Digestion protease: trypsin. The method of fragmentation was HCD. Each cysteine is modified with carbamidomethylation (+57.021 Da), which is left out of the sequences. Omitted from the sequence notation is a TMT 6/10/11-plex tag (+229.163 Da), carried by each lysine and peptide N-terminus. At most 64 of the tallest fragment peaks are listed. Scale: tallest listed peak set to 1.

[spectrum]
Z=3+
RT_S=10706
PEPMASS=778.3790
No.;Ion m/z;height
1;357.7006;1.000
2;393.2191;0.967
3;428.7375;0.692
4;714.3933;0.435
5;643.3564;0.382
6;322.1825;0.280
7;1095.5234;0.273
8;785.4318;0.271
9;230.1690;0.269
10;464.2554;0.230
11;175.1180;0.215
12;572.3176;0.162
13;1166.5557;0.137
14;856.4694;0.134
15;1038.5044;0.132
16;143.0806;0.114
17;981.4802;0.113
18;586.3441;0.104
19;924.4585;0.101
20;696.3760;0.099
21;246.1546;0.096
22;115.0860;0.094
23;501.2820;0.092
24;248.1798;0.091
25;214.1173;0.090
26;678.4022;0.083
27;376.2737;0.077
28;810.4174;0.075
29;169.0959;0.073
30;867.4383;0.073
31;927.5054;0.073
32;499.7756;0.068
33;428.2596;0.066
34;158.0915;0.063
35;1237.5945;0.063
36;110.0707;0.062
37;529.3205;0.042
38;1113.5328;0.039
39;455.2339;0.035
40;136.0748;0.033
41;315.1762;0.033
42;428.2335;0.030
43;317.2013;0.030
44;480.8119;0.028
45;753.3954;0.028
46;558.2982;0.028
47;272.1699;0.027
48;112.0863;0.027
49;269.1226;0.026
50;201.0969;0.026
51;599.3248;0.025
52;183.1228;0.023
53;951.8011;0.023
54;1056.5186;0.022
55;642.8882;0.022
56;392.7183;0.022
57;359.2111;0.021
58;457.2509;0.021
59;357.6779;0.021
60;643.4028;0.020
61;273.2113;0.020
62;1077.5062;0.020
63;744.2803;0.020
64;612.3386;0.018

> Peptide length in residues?
A total of 26 residues.

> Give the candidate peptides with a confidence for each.
EAAAAAAAAAAAGGGGGGGPGNLS[Phospho]AR
Match probability: 99%

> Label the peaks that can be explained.
112.0863 -> immonium R-NH3, 158.0915 -> y1-NH3, 175.1180 -> y1, 214.1173 -> int(AAA), 230.1690 -> cleaved tag, 246.1546 -> y2, 269.1226 -> int(PGN), 315.1762 -> y3-H3PO4, 359.2111 -> b1, 428.2596 -> y4-H3PO4, 501.2820 -> b3, 572.3176 -> b4, 599.3248 -> y6-H3PO4, 643.3564 -> b5, 714.3933 -> b6, 753.3954 -> y8-H3PO4, 785.4318 -> b7, 810.4174 -> y9-H3PO4, 856.4694 -> b8, 867.4383 -> y10-H3PO4, 924.4585 -> y11-H3PO4, 927.5054 -> b9, 981.4802 -> y12-H3PO4, 1038.5044 -> y13-H3PO4, 1095.5234 -> y14-H3PO4, 1166.5557 -> y15-H3PO4, 1237.5945 -> y16-H3PO4